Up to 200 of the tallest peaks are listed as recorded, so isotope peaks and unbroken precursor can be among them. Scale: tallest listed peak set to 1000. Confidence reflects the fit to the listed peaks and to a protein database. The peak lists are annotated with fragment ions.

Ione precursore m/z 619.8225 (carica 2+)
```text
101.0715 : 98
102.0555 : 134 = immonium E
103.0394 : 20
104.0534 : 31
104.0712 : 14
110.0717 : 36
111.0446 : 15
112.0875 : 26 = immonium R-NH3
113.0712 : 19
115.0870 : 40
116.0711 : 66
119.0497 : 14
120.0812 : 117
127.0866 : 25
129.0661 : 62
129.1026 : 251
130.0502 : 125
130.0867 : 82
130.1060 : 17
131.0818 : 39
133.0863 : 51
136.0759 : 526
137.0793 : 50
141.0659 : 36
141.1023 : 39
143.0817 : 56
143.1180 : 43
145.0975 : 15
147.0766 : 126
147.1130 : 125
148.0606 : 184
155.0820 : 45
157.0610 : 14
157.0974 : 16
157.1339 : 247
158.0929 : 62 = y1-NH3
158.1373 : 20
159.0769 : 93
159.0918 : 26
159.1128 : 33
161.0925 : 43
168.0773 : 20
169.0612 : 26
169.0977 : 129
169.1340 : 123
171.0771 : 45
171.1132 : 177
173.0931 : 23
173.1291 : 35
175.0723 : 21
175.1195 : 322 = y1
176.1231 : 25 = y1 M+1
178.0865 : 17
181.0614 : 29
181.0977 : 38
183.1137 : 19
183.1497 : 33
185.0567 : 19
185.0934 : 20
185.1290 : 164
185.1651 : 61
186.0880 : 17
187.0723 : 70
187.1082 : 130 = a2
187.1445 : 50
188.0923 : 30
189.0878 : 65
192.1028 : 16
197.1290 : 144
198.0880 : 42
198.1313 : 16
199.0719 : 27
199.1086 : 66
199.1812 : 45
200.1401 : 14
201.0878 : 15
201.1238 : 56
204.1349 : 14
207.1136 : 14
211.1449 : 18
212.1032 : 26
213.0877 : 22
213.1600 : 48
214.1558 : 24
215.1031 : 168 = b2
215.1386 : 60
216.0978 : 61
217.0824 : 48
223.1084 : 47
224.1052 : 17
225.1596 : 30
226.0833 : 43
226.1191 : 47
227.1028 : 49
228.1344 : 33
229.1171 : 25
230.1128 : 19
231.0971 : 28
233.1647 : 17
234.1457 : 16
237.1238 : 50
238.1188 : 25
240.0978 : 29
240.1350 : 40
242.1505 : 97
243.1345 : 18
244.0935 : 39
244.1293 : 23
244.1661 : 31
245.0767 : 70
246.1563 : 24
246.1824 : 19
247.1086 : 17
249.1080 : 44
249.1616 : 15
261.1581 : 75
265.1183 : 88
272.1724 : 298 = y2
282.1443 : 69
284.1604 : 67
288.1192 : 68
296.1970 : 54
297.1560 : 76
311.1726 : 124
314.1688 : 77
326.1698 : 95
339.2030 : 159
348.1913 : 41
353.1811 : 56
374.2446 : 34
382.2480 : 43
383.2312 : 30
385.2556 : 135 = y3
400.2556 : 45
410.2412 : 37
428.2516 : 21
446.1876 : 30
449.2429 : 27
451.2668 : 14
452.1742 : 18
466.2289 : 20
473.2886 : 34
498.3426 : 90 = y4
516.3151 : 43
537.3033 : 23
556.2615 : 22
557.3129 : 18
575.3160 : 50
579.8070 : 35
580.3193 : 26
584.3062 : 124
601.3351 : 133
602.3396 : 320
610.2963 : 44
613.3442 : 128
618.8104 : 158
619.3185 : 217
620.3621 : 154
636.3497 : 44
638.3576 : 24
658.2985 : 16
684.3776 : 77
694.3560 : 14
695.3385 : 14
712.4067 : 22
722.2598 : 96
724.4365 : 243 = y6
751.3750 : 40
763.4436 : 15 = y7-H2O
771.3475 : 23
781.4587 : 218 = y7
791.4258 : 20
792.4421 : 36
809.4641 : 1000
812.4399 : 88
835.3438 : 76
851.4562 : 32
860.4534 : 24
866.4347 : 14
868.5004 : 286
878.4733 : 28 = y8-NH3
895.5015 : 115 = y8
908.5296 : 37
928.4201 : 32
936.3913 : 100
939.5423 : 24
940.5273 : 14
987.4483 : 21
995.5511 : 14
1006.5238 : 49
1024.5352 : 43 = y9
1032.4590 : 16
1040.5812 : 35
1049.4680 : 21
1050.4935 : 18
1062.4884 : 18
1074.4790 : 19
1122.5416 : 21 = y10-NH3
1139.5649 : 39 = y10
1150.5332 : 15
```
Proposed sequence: VDENGPELLPR
Match confidence: 99%
Mods: none
Elemental formula: C53H87N15O19
Monoisotopic mass: 1237.6303 Da
Precursor error: +0.1 ppm
Share of listed intensity explained: 16%
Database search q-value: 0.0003
Protein: Stalled ribosome sensor GCN1 (GCN1, Q92616)
Species: Homo sapiens

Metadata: In terms of species, the sample is from Homo sapiens. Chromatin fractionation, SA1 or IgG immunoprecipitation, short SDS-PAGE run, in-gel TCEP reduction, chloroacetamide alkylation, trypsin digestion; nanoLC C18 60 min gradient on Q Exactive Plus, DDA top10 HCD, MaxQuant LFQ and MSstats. Sample details: strain: HCT116 RAD21-mAID-mClover OsTIR1; material: chromatin-bound protein immunoprecipitate. The peptides result from digestion with trypsin. The peak lists were processed by MaxQuant, which moves fragments of known charge to their 1+ m/z.